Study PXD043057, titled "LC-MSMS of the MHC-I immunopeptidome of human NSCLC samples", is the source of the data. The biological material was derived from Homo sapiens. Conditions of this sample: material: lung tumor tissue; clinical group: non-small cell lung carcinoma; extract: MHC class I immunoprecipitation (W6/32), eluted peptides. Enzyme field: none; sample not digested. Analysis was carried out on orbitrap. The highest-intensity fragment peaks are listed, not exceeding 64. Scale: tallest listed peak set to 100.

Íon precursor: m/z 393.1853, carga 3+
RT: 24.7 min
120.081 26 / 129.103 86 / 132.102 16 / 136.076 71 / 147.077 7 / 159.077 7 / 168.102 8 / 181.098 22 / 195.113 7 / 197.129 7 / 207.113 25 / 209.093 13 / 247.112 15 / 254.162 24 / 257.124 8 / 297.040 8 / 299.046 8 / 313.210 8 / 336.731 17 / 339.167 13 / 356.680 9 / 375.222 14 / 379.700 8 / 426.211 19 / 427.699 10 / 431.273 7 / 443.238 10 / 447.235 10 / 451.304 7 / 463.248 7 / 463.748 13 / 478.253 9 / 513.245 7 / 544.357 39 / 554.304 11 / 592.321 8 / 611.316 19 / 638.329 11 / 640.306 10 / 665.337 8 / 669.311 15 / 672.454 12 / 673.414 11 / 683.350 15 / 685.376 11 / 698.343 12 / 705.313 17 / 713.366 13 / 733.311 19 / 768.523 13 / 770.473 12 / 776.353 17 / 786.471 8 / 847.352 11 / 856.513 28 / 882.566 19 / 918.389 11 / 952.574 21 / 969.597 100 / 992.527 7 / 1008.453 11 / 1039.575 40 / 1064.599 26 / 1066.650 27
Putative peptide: AYM[Oxidation]REHNQL
Confidence in the match: 0.90
Lower-ranked matches: none
Modified residues: oxidation on M3 | Theoretical neutral mass: 1176.5346 Da | Precursor error: -0.4 ppm | Share of listed intensity explained: 12% | Species: Homo sapiens
Fragment assignments:
y1	132.102
Imm-Y	136.076
a2	207.113
y5	640.306
b7	918.389